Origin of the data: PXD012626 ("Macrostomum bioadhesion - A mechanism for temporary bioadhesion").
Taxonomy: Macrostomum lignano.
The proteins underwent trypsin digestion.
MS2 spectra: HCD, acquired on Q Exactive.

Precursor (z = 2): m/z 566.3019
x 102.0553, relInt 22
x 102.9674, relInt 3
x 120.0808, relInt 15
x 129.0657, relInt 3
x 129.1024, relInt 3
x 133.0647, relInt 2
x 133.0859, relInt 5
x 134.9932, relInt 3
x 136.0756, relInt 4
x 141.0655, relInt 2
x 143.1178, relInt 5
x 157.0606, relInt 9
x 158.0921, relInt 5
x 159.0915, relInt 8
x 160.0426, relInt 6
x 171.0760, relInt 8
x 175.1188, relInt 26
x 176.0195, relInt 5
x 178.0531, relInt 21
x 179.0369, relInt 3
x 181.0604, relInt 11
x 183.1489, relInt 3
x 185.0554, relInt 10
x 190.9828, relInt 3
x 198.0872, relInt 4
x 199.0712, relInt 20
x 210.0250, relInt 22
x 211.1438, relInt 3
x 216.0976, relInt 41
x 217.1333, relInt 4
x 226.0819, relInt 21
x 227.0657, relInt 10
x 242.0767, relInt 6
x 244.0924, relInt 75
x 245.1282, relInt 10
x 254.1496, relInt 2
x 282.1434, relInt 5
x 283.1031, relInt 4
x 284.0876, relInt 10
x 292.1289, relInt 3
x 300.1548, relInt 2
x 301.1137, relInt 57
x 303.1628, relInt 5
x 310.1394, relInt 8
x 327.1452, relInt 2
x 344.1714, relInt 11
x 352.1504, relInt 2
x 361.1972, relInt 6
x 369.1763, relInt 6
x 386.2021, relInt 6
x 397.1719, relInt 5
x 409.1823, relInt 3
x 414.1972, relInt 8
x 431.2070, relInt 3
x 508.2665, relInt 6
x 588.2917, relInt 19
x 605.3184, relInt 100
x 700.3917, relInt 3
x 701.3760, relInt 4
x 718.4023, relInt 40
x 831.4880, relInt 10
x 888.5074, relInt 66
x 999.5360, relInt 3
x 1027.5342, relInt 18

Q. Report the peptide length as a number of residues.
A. Peptide length = 9 residues.

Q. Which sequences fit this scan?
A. NEGLLPFWR (confident)

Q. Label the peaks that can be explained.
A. imm. E 102.0553; imm. F 120.0808; y1-NH3 158.0921; imm. W 159.0915; y1 175.1188; internal LP-CO 183.1489; internal LP 211.1438; a2 216.0976; internal PF-CO 217.1333; b2-H2O 226.0819; b2-NH3 227.0657; b2 244.0924; internal PF 245.1282; internal EGL-H2O 282.1434; b3-H2O 283.1031; b3-NH3 284.0876; internal EGL 300.1548; b3 301.1137; y4^2 303.1628; y2-NH3 344.1714; y2 361.1972; a4 386.2021; b4-NH3 397.1719; b4 414.1972; internal PFW 431.2070; y3 508.2665; y4-NH3 588.2917; y4 605.3184; y5-NH3 701.3760; y5 718.4023; y6 831.4880; y7 888.5074; y8-H2O 999.5360

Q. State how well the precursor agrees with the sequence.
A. A theoretical m/z of 566.3009 puts the error at +1.7 ppm.

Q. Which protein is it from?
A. ADP/ATP translocase (BOX15_Mlig015634g1, A0A267FYQ0), residues 70 to 78.

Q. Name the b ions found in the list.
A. b2, b3 and b4.

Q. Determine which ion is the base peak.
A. m/z 605.3184: y4, the last 4 residues (PFWR), charge 1+.